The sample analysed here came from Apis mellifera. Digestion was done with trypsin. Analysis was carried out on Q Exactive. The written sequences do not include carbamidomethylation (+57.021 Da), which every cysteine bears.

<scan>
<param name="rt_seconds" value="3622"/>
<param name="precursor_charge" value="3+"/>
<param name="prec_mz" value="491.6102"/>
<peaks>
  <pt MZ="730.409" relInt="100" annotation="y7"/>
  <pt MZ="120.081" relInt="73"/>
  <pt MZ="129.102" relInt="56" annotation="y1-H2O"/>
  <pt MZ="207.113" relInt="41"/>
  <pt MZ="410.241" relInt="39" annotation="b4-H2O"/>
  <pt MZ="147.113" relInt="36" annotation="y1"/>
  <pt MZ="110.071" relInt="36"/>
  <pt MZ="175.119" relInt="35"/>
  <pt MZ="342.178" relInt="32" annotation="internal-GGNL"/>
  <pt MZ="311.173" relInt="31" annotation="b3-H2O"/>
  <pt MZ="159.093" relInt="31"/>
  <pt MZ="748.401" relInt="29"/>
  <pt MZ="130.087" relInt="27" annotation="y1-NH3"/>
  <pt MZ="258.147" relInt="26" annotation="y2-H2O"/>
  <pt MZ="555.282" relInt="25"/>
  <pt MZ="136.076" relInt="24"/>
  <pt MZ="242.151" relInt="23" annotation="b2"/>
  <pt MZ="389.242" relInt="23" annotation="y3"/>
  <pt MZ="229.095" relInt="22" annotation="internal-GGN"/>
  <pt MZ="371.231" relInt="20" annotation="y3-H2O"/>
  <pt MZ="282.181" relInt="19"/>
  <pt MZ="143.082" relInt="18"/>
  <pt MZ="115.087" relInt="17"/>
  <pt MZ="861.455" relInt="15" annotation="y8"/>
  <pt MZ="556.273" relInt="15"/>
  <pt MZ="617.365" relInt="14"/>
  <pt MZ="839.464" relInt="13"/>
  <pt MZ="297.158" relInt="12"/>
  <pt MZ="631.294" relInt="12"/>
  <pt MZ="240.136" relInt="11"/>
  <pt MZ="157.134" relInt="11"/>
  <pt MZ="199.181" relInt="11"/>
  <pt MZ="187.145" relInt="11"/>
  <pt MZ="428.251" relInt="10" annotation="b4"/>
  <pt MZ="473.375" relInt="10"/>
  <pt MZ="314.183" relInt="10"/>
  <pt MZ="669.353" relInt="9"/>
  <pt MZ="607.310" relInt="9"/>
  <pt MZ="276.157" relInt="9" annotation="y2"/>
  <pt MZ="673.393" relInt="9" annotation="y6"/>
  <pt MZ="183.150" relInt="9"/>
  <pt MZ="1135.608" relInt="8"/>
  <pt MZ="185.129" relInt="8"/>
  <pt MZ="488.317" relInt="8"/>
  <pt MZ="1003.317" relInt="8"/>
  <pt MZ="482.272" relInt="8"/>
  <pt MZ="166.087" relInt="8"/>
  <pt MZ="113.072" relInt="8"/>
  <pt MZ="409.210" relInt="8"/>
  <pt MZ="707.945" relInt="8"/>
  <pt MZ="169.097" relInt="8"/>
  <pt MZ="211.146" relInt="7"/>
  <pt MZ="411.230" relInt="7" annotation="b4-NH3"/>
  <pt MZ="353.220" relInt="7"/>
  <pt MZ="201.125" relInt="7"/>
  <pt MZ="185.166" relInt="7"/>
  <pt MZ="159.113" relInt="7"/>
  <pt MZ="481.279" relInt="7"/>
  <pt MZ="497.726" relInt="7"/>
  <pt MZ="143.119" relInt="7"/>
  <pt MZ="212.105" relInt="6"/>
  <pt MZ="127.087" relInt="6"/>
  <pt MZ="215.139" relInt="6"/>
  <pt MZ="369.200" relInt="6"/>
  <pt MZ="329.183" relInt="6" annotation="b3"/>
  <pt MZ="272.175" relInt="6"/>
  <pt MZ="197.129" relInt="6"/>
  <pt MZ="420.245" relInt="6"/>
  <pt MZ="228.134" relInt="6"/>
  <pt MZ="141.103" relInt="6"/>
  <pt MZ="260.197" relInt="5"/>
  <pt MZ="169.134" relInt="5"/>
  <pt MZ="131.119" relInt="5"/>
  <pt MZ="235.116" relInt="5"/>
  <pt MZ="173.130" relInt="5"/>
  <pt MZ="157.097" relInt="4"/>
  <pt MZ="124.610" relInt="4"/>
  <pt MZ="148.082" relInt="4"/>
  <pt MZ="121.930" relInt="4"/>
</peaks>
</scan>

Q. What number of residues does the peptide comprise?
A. The peptide is 14 residues long.

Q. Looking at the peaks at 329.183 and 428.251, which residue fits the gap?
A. The gap equals 99.068 and corresponds to valine (V), which has a residue mass of 99.068.

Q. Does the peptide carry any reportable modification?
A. No reportable modification.

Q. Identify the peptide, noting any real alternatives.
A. IQSVLAMGGNLIEK - 99%

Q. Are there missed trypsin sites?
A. No missed cleavages.

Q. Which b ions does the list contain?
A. b2, b3 and b4.

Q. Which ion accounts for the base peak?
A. Ion: y7. m/z: 730.409. Corresponds to the last 7 residues (GGNLIEK), charge 1+.